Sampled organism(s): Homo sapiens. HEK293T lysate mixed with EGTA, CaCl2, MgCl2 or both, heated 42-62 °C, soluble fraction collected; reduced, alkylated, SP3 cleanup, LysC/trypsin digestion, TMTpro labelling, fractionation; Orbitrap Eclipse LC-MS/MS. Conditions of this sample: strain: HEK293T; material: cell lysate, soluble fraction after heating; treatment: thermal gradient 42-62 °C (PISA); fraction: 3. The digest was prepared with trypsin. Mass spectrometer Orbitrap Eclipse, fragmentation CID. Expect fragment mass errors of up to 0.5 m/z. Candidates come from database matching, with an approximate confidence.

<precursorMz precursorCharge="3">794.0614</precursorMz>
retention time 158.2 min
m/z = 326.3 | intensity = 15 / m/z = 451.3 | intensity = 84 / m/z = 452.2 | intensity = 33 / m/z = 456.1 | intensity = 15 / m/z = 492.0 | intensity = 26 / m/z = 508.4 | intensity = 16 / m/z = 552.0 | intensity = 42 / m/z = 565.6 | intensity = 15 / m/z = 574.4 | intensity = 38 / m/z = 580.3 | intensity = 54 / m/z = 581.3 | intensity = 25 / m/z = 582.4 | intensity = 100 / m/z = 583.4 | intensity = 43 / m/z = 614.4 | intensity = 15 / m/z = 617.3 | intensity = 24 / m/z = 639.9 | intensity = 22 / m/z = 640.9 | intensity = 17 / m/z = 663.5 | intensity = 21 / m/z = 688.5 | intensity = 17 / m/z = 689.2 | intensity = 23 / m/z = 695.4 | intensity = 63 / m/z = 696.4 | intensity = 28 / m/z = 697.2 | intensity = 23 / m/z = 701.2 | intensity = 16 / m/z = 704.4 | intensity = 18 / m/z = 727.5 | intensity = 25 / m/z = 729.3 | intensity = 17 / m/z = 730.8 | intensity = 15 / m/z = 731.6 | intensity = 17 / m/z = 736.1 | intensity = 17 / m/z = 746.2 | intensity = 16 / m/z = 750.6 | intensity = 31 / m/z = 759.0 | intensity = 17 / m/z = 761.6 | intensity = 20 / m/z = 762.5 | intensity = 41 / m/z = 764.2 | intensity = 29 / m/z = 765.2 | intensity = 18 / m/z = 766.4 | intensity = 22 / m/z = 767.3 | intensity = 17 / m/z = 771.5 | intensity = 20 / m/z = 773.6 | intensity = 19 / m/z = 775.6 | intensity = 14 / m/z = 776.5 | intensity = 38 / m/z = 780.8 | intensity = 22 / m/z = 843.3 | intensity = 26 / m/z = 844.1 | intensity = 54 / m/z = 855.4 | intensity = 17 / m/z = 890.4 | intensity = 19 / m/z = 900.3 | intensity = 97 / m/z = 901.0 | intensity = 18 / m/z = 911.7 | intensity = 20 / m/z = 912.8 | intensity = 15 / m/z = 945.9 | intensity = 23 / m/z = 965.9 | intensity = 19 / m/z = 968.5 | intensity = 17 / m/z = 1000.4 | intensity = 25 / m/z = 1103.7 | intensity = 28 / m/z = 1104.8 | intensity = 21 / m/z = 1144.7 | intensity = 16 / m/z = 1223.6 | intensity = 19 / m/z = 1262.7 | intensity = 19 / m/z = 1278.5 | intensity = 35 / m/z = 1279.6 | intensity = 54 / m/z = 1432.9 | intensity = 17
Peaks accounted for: 451.3 y1 +K(+304.21), 582.4 y2 +M, 695.4 y3 +L, 552.0 y6²⁺ +PFY, 617.3 y7²⁺ +M, 766.4 b4, 1000.4 b6 +SF, 574.4 b7²⁺ +M(+15.99), 1278.5 b8 +M, 639.9 b8²⁺, 688.5 b9²⁺ +P, 843.3 b11²⁺ +FY, 900.3 b12²⁺ +L, 965.9 b13²⁺ +M, 452.2 y1 M+1, 583.4 y2 M+1, 696.4 y3 M+1
Best match: (+304.21)-DAM(+15.99)QSFM(+15.99)MPFYLMK(+304.21)
Match probability: 0.95
Mods: a TMTpro tag on the N-terminus, oxidation on M3, oxidation on M7 and a TMTpro tag on K14
Calculated mass: 2379.1632 Da
Mass error: -0.4 ppm
Matched intensity: 41%
Bond coverage: 8 of 13
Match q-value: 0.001
Order taken from the database: D1-Q4, S5-F6, F10-Y11